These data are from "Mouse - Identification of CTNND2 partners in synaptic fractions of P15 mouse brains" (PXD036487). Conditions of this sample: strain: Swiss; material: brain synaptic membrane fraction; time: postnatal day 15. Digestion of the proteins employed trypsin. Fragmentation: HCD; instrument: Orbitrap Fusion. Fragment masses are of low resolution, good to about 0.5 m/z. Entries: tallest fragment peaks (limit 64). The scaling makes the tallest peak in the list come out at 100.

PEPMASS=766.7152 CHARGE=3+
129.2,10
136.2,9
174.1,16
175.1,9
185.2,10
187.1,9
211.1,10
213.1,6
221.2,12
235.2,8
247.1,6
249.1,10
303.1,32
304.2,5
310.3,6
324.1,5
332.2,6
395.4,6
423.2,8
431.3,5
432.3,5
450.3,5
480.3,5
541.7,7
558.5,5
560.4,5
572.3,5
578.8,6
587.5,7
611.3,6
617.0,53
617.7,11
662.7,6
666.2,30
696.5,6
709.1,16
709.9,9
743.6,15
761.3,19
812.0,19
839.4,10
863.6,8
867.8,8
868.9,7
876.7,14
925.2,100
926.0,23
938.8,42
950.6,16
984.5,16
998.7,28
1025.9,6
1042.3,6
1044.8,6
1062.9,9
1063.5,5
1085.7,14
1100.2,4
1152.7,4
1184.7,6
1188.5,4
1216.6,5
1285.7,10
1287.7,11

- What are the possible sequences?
  1) (+42.01)-MEFPEHSQQLLQSLREQR, very strong

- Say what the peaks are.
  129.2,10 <?>
136.2,9 <?>
174.1,16 <b(1)>
175.1,9 <?>
185.2,10 <?>
187.1,9 <?>
211.1,10 <?>
213.1,6 <?>
221.2,12 <?>
235.2,8 <?>
247.1,6 <?>
249.1,10 <?>
303.1,32 <y(2) or b(2)>
304.2,5 <?>
310.3,6 <?>
324.1,5 <?>
332.2,6 <?>
395.4,6 <?>
423.2,8 <?>
431.3,5 <?>
432.3,5 <?>
450.3,5 <b(3)>
480.3,5 <?>
541.7,7 <y(13)+++>
558.5,5 <?>
560.4,5 <?>
572.3,5 <?>
578.8,6 <?>
587.5,7 <?>
611.3,6 <?>
617.0,53 <y(15)+++>
617.7,11 <?>
662.7,6 <?>
666.2,30 <y(16)+++ or b(16)+++>
696.5,6 <?>
709.1,16 <y(17)+++ or b(17)+++>
709.9,9 <?>
743.6,15 <y(12)++>
761.3,19 <?>
812.0,19 <y(13)++>
839.4,10 <?>
863.6,8 <?>
867.8,8 <?>
868.9,7 <?>
876.7,14 <y(14)++>
925.2,100 <y(15)++>
926.0,23 <?>
938.8,42 <?>
950.6,16 <?>
984.5,16 <?>
998.7,28 <y(16)++ or b(16)++>
1025.9,6 <?>
1042.3,6 <?>
1044.8,6 <?>
1062.9,9 <b(17)++ or y(17)++>
1063.5,5 <?>
1085.7,14 <?>
1100.2,4 <?>
1152.7,4 <?>
1184.7,6 <?>
1188.5,4 <?>
1216.6,5 <?>
1285.7,10 <?>
1287.7,11 <?>

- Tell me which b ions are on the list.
  b1 and b3.